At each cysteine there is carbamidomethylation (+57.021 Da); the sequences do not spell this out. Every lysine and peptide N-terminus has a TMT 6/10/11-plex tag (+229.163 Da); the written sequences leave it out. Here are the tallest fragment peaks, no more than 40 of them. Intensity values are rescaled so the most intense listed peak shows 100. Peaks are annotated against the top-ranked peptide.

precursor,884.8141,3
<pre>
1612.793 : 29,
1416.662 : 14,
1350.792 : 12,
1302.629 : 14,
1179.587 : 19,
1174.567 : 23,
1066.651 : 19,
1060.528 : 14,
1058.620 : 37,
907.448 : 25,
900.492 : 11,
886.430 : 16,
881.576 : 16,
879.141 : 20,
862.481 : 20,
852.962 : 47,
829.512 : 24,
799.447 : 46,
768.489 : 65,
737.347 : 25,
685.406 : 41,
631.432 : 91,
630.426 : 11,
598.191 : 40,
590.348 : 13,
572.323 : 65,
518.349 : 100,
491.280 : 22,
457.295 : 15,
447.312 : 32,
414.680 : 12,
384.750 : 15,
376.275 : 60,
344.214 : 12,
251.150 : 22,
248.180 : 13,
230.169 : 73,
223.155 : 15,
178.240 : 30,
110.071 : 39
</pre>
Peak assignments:
y3	518.349
y4	631.432
cleaved tag	230.169
b4	572.323
y5	768.489
y1	376.275
b6	799.447
b5	685.406
H immonium	110.071
y2	447.312
b9	1174.567
internal LH	251.150
p-NH3³⁺	879.141
y8	1066.651
y6	881.576
b3	457.295
internal LH-CO	223.155
y5²⁺	384.750
b8	1060.528
b10	1302.629
b11	1416.662
b2	344.214
y11	1350.792
b7	900.492
First choice: GGIDINTCNQNGLNALHLAAK (confidence 0.99)
Intensity explained: 69% | Bond coverage: 17 of 20 | Protein: Ankyrin 2 (ANK2, A0ABI7Y0V4) | Residues: 68-88 | Taxon: Felis catus | Precursor neutral mass: 2651.420 Da

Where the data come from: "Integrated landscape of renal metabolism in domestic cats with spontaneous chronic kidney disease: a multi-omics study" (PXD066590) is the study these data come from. Sample species: Felis catus. The sample: material: kidney medulla. Digestion of the proteins employed trypsin. MS instrument: Orbitrap Fusion Lumos.